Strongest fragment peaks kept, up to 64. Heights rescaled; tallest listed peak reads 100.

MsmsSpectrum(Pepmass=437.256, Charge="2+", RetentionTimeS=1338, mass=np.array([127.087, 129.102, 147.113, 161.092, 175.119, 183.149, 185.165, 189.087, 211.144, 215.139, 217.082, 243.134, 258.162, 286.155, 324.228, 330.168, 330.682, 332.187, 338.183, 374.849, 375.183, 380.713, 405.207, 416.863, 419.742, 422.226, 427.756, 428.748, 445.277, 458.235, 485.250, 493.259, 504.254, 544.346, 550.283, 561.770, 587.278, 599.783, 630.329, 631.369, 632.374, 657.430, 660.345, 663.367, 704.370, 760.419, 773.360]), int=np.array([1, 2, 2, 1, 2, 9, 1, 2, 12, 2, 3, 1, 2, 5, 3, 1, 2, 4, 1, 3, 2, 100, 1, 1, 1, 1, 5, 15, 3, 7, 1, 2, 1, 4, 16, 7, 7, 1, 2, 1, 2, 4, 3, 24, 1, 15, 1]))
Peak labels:
mz,ion
147.113,y(1) +K
422.226,y(4) +TSS
493.259,y(5) +A
550.283,y(6) +G
663.367,y(7) +L
332.187,y(7)^2
760.419,y(8) +P
380.713,y(8)^2
211.144,b(2) +LP
324.228,b(3) +L
129.102,y(1)-H2O
183.149,a(2)
161.092,internal-TS-CO
189.087,internal-TS
Top hit: LPLGATSSK
How sure: almost certain, 99%
Competing matches: none
Elemental formula: C38H68N10O13; Cleavages seen: 6 of 8; Precursor neutral mass: 872.497 Da; Order taken from the database: T6-S8

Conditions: Recorded for this sample: run type: standard. Ions fragmented via HCD. Origin: chemical peptide synthesis.